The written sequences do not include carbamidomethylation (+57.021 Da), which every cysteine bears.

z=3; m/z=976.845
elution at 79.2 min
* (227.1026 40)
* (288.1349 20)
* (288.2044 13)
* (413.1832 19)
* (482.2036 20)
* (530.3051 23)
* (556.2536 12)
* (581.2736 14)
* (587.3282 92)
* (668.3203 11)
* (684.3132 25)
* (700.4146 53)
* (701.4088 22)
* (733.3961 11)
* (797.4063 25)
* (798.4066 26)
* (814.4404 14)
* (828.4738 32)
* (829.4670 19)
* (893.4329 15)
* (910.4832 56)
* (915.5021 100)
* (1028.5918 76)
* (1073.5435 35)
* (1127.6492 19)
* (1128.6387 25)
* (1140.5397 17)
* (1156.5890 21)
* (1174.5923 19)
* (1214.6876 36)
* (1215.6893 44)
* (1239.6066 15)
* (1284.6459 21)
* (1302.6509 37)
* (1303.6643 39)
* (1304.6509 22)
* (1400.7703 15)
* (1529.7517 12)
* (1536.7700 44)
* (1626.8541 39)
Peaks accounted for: y2 288.2044 | y4 530.3051 | y5 587.3282 | y6 700.4146 | y7 828.4738 | y8 915.5021 | y9 1028.5918 | y10 1127.6492 | y11 1214.6876 | y12 1400.7703 | y14 1626.8541 | b5 556.2536 | b6 684.3132 | b7 797.4063 | b8 910.4832 | b9 1073.5435 | b10 1174.5923 | b11 1302.6509 | b7-CH4SO 733.3961 | b10-H2O 1156.5890 | b11-H2O 1284.6459 | int(PE) 227.1026 | int(PEW) 413.1832 | y11 isotope 1215.6893 | b11 isotope 1303.6643
First choice: M(ox)SALHQIIYTQPEWSVLSQIGNQLR (confidence 98%)
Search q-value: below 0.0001
Neutral mass: 2927.513 Da
Order not shown by the fragments: M1-H5, P12-E13, N22-Q23, L24-R25

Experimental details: Proteins were digested with trypsin. Fragmentation type: HCD.